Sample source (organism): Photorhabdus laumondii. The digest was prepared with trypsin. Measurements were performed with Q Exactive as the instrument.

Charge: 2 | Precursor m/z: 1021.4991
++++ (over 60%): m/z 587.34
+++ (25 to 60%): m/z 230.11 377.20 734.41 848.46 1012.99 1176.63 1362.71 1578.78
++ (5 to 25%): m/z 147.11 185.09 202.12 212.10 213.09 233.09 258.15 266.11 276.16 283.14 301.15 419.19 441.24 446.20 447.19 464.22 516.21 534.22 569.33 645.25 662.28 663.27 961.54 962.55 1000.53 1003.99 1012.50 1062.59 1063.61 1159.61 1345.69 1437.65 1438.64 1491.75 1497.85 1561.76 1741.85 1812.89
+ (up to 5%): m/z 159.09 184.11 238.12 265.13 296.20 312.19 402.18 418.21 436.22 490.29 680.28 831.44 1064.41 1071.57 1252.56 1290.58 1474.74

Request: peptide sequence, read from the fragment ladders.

The precursor ion at m/z 1021.4991 carries charge 2+, so its neutral mass is 2040.984 Da.

y-ion series, C-terminus onward, starting at 19.018 (water plus a proton):
y1 147.11: +128.09 = K
y2 276.16: +129.05 = E
y3 377.20: +101.04 = T
y4 490.29: +113.09 = L/I
y5 587.34: +97.05 = P
y6 734.41: +147.07 = F
y7 848.46: +114.05 = N
y8 961.54: +113.08 = L/I
y9 1062.59: +101.05 = T
y10 1176.63: +114.04 = N
y11 1362.71: +186.08 = W
y12 1491.75: +129.04 = E
y13 1578.78: +87.03 = S
y14 1741.85: +163.07 = Y
y15 1812.89: +71.04 = A
Taking the last y ion from MH+ leaves 229.10 = tentatively Q + T, order unknown

b ions read from the N-terminal end; the starting point is a proton (1.007):
b2 230.11: +229.10 = tentatively Q + T, order unknown
b3 301.15: +71.04 = A
b4 464.22: +163.07 = Y
b6 680.28: +216.06 = tentatively D + T, or E + S, order unknown

From these steps alone: [229.10]AYSEWNTLNFPLTEK. L = Leu or Ile.

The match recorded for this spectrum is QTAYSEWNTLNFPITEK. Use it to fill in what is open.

229.10 = QT (calculated 229.106)
Whole peptide: calculated 2040.979 Da, measured 2040.984.

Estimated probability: 0.99
Fragment assignments: y_1 at 147.11 | imm W at 159.09 | a_2 at 202.12 | b_2-H2O at 212.10 | b_2-NH3 at 213.09 | b_2 at 230.11 | y_2-H2O at 258.15 | y_2 at 276.16 | b_3-H2O at 283.14 | b_3 at 301.15 | internal-PIT at 312.19 | y_3 at 377.20 | internal-WNT at 402.18 | a_4 at 436.22 | internal-PITE at 441.24 | b_4-H2O at 446.20 | b_4-NH3 at 447.19 | b_4 at 464.22 | y_4 at 490.29 | b_5-NH3 at 534.22 | y_5-H2O at 569.33 | y_5 at 587.34 | b_6-H2O at 662.28 | b_6-NH3 at 663.27 | b_6 at 680.28 | y_6 at 734.41 | y_7 at 848.46 | y_8 at 961.54 | y_8+i at 962.55 | prec-H2O^2 at 1012.50 | prec-NH3^2 at 1012.99 | y_9 at 1062.59 | y_9+i at 1063.61 | y_10-NH3 at 1159.61 | y_10 at 1176.63 | b_11-H2O at 1290.58 | y_11-NH3 at 1345.69 | y_11 at 1362.71 | b_12-H2O at 1437.65 | b_12-NH3 at 1438.64 | y_12-NH3 at 1474.74 | y_12 at 1491.75 | y_13-NH3 at 1561.76 | y_13 at 1578.78 | y_14 at 1741.85 | y_15 at 1812.89